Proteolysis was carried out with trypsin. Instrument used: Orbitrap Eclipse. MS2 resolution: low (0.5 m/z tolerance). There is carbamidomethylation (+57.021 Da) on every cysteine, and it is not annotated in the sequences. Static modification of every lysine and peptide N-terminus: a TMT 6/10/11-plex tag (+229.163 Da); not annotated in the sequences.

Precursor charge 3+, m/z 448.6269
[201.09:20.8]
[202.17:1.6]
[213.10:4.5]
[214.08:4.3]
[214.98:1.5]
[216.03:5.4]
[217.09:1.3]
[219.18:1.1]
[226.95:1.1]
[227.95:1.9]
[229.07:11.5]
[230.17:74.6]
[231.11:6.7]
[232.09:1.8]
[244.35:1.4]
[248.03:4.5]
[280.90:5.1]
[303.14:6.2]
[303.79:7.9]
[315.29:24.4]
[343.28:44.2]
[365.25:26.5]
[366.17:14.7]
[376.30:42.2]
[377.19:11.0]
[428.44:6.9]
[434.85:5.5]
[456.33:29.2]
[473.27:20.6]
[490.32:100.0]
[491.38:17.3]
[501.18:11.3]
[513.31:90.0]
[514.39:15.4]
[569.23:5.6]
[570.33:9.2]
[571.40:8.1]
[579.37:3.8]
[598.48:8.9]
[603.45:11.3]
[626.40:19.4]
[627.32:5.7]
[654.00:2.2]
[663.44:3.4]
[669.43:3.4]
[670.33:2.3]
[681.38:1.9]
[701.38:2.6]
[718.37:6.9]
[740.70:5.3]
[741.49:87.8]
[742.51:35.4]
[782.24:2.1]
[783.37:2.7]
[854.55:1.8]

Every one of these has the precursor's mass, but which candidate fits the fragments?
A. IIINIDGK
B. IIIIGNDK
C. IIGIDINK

Best fit: C
Matched b and y ions: 6 for A, 7 for B and 11 for C.

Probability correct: 95%
Assigned peaks:
- 490.32: y2
- 513.31: b3
- 741.49: b5
- 343.28: b1
- 376.30: y1
- 742.51: b5 isotope
- 456.33: b2
- 315.29: a1
- 473.27: y2-NH3
- 626.40: b4
- 491.38: y2 isotope
- 514.39: b3 isotope
- 603.45: y3
- 501.18: y7++
- 377.19: y1 isotope
- 428.44: a2
- 718.37: y4
- 627.32: b4 isotope
- 701.38: y4-NH3
- 854.55: b6